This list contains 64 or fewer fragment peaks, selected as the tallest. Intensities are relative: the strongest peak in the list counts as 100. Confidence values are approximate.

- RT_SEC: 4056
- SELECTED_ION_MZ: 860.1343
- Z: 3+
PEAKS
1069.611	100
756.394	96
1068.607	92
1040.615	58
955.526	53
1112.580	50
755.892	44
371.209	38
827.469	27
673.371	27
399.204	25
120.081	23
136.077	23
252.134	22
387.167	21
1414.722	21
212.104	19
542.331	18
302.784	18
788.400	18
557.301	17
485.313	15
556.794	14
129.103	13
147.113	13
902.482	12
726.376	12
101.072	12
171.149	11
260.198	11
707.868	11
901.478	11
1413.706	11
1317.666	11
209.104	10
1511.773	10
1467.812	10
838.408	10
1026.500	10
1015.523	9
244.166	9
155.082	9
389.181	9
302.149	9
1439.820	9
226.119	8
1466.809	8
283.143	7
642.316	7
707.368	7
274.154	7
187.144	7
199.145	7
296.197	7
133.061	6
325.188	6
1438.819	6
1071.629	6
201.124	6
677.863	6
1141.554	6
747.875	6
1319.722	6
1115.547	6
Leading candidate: LTVLREDQLPPGFPNIDMGPQLK [secure]
Precursor mass error: +7.2 ppm
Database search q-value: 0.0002
Neutral mass: 2577.381 Da
Stretches of unproven order: L1-D7, P11-G12, P20-Q21
Peaks accounted for: 101.072 (Q immonium), 120.081 (F immonium), 129.103 (y1-H2O), 147.113 (y1), 187.144 (a2), 252.134 (int PPG), 260.198 (y2), 283.143 (int GPQ), 296.197 (b3-H2O), 302.149 (int PGF), 325.188 (int PNI), 399.204 (int PPGF), 485.313 (y4), 542.331 (y5), 556.794 (y10 2+), 557.301 (y10 2+ 13C), 673.371 (y6), 707.368 (y13 2+), 707.868 (y13 2+ 13C), 755.892 (y14 2+), 788.400 (y7), 827.469 (b7), 901.478 (y8), 902.482 (y8 13C), 955.526 (b8), 1015.523 (y9), 1040.615 (a9), 1068.607 (b9), 1069.611 (b9 13C), 1112.580 (y10), 1319.722 (b12), 1413.706 (y13), 1438.819 (a13), 1439.820 (a13 13C), 1466.809 (b13), 1467.812 (b13 13C)

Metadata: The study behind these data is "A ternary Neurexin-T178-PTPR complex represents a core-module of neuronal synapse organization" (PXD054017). The study covers Mus musculus and Rattus norvegicus. Digestion: trypsin. Fragmentation = HCD.